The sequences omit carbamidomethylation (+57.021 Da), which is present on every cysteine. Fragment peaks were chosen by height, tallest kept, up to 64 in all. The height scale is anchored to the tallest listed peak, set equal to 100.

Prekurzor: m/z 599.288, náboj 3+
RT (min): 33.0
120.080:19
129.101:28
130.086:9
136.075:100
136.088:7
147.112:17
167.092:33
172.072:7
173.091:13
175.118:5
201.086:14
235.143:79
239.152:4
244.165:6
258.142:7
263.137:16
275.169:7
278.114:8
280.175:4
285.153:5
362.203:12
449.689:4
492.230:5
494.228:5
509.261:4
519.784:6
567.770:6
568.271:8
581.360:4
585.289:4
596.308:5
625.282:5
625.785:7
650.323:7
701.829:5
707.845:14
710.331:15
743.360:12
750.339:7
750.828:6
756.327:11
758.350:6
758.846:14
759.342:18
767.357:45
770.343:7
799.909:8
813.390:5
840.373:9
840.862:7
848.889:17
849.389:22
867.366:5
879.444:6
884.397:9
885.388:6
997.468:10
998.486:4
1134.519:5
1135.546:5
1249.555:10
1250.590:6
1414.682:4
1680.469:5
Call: VYNGIDHLQCSFSQK
Probability: 99%
Lower-ranked matches: n/a
Modified residues: only the fixed ones | Elemental formula: C78H118N22O25S | Calculated monoisotopic mass: 1794.8359 Da | Bonds covered: 13 of 14 | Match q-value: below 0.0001 | Precursor neutral mass: 1794.842 Da | Order not shown by the fragments: G4-I5
Interpreted peaks: 147.11: y(1)+ | 275.17: y(2)+ | 362.20: y(3)+ | 509.26: y(4)+ | 596.31: y(5)+ | 756.33: y(6)+ | 884.40: y(7)+ | 997.47: y(8)+ | 1134.52: y(9)+ | 567.77: y(9)++ | 1249.56: y(10)+ | 625.28: y(10)++ | 710.33: y(12)++ | 767.36: y(13)++ | 848.89: y(14)++ | 263.14: b(2)+ | 129.10: y(1)-H2O+ | 130.09: y(1)-NH3+ | 258.14: y(2)-NH3+ | 173.09: y(3)-NH3++ | 867.37: y(7)-NH3+ | 701.83: y(12)-NH3++ | 758.35: y(13)-H2O++ | 758.85: y(13)-NH3++ | 840.37: y(14)-NH3++ | 235.14: a(2)+ | 172.07: internal NG | 278.11: internal YN | 285.15: internal NGI | 120.08: F immonium | 136.08: Y immonium | 568.27: y(9)++ isotope | 625.79: y(10)++ isotope | 759.34: y(13)-NH3++ isotope | 849.39: y(14)++ isotope

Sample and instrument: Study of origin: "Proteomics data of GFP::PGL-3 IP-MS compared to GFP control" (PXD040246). Species sampled: Caenorhabditis elegans. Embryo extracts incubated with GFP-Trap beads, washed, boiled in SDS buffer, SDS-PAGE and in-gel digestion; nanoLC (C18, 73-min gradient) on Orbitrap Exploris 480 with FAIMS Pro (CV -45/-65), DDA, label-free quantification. Sample details: material: embryos; treatment: heat stress (26 °C); extract: GFP-Trap immunoprecipitation. Digestion of the proteins employed trypsin. Tandem mass spectra were obtained on Orbitrap Exploris 480 by means of HCD fragmentation.